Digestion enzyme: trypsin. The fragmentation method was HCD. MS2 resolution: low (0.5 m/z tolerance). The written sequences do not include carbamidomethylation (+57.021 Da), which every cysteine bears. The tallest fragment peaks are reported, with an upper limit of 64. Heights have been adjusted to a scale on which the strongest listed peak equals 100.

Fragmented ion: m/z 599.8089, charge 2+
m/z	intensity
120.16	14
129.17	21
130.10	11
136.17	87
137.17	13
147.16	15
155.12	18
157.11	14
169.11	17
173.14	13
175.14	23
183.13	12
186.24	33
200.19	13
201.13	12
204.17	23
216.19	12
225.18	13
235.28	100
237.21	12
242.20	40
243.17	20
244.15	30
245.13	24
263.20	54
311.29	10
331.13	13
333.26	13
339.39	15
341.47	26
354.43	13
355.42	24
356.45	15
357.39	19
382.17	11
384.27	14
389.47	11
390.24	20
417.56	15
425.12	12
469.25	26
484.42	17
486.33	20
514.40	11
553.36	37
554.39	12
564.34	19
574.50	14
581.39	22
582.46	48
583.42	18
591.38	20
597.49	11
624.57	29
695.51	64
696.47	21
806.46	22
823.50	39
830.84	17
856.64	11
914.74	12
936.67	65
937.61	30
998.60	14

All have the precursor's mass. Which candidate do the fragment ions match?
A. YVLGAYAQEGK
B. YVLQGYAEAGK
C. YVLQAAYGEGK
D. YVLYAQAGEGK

C
Matched b and y ions by option: 7 for A, 6 for B, 10 for C and 8 for D.

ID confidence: 99%
Fragment assignments:
- y1-H2O, 129.17
- y1, 147.16
- y2-H2O, 186.24
- y2, 204.17
- a2, 235.28
- b2, 263.20
- y3, 333.26
- y4, 390.24
- b4-H2O, 486.33
- y5, 553.36
- y5 isotope, 554.39
- y6, 624.57
- y7, 695.51
- y7 isotope, 696.47
- y8-NH3, 806.46
- y8, 823.50
- y9, 936.67
- y9 isotope, 937.61